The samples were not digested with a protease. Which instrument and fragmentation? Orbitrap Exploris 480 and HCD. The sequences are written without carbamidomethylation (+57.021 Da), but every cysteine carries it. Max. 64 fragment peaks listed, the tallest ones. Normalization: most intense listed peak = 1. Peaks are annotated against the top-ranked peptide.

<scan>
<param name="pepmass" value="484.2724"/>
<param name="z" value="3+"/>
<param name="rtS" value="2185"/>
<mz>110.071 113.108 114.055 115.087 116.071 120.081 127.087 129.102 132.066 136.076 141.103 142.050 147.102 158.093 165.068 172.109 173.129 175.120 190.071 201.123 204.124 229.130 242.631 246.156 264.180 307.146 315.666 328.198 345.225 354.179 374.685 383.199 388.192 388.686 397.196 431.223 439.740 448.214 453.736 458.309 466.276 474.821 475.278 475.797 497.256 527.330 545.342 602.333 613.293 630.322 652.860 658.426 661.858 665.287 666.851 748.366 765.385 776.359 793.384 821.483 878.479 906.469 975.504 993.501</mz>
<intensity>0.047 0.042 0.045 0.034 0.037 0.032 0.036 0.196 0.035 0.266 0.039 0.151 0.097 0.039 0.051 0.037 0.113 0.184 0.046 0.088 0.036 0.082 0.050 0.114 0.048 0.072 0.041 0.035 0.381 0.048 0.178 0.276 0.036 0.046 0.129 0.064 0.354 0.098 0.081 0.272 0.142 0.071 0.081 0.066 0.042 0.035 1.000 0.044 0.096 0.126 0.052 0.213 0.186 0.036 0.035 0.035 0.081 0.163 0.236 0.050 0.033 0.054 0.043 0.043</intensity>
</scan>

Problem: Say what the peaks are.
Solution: 175.12 (y1), 246.16 (y2), 345.23 (y3), 458.31 (y4), 545.34 (y5), 658.43 (y6), 821.48 (y7), 661.86 (y11++), 630.32 (b5), 315.67 (b5++), 793.38 (b6), 397.20 (b6++), 906.47 (b7), 453.74 (b7++), 993.50 (b8), 497.26 (b8++), 158.09 (y1-NH3), 229.13 (y2-NH3), 328.20 (y3-NH3), 527.33 (y5-H2O), 602.33 (y10-H2O++), 242.63 (b4-NH3++), 613.29 (b5-NH3), 776.36 (b6-NH3), 388.19 (b6-H2O++), 388.69 (b6-NH3++), 878.48 (a7), 173.13 (LS-CO internal), 201.12 (LS internal), 136.08 (imm(Y))

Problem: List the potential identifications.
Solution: KTRDEYLSLVAR
Estimated confidence: secure, 99%
Alternatives: nothing close

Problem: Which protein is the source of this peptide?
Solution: Mediator of RNA polymerase II transcription subunit 15 (MED15, Q96RN5), residues 50 to 61.

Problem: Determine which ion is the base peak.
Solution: The ion at m/z 545.342 is y5, corresponding to the last 5 residues (SLVAR), charge 1+.

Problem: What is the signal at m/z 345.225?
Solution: You are looking at y3 at m/z 345.225, which corresponds to the last 3 residues (VAR), charge 1+.

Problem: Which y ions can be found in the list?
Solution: y1, y2, y3, y4, y5, y6, y7 and y11.